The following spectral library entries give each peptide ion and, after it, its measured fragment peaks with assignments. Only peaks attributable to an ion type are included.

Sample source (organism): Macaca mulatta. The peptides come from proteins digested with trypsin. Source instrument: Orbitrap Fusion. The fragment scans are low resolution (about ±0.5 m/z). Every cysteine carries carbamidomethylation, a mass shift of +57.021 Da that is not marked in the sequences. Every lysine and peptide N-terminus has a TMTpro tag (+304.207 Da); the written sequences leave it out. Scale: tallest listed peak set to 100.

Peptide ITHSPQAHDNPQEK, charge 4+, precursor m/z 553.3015
372.18 14 b4++
403.23 27 y4++
451.32 23 y1
452.23 4 y1 13C
519.39 5 b2
544.64 100 b12+++
580.35 30 y2
646.24 10 b9++
656.39 4 b3
694.33 14 b10-H2O++
703.34 30 b10++
734.32 21 y10++
805.49 4 y4
Posterior probability: 0.99

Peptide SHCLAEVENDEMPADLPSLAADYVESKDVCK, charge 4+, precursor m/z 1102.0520
529.27 3 b2
730.31 12 b10++
795.31 28 b11++
860.85 41 b12++
873.42 5 b5
896.48 19 y19+++
1001.91 11 b15++
1002.48 24 b6
1058.47 25 b16++
1145.64 44 y15++
1202.65 10 a8 or y16++
1230.66 4 b8
1242.61 3 b20++
1344.20 100 y19++
1409.17 10 y20++
1588.76 11 b11
1719.79 12 b12
1720.70 11 b12 13C
Posterior probability: 0.99

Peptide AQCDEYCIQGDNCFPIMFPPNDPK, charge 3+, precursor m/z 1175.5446
486.22 29 b2-H2O or y6++
548.36 27 y2
559.77 9 y7++
625.27 5 y8++
636.28 4 a3
730.34 11 y10++
874.46 6 y5
971.47 100 y6
972.51 28 y6 13C
1071.38 15 b6
1072.29 6 b6 13C
1090.92 4 y16++
1118.49 20 y7
1194.96 4 b17-H2O++
1203.94 11 b17++
1231.38 5 b7
1249.53 7 y8
1250.61 4 y8 13C
1277.96 21 b18++
1344.47 16 b8
1345.43 5 b8 13C
1459.66 8 y10
1472.57 11 b9
1473.61 6 b9 13C
1644.65 5 b11
1645.55 5 b11 13C
1918.66 7 b13
1919.72 5 b13 13C
Posterior probability: 0.99

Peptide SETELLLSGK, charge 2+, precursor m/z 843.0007
392.22 13 b1
451.29 15 y1
508.27 17 y2
594.34 100 a3
821.45 37 y5
833.93 74 precursor-H2O++
864.40 26 b5
865.40 16 b5 13C
934.53 24 y6
935.37 15 y6 13C
977.46 55 b6
978.47 39 b6 13C
1063.53 15 y7
1090.54 79 b7
1091.53 39 b7 13C
1164.70 23 y8
1165.53 13 y8 13C
Posterior probability: 0.99

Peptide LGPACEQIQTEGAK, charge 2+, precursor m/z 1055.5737
418.29 40 b1
451.38 36 y1
452.39 8 y1 13C
475.33 18 b2
522.40 11 y2
579.39 61 y3
580.25 18 y3 13C
643.35 24 b4
644.44 8 b4 13C
708.42 29 y4
709.39 6 y4 13C
775.48 6 a5
803.42 12 b5
809.49 70 y5
810.39 15 y5 13C
904.51 10 a6
919.53 12 y6-H2O
920.54 22 y6-NH3
932.46 32 b6
933.55 18 b6 13C
937.53 50 y6
938.54 16 y6 13C
1033.56 10 y7-NH3
1060.52 14 b7
1061.49 7 b7 13C
1161.65 10 y8-NH3
1173.62 50 b8
1174.58 33 b8 13C
1178.63 23 y8
1179.68 15 y8 13C
1301.64 55 b9
1302.78 32 b9 13C
1307.74 15 y9
1308.71 12 y9 13C
1384.74 7 b10-H2O
1385.79 7 b10-NH3
1402.65 18 b10
1403.65 14 b10 13C
1467.67 25 y10
1468.67 17 y10 13C
1513.73 11 b11-H2O
1514.74 13 b11-NH3
1531.76 44 b11
1588.88 12 b12
1589.74 14 b12 13C
1635.73 18 y12
1659.83 47 b13
1660.85 39 b13 13C
1692.79 100 y13
1693.79 98 y13 13C
Posterior probability: 0.99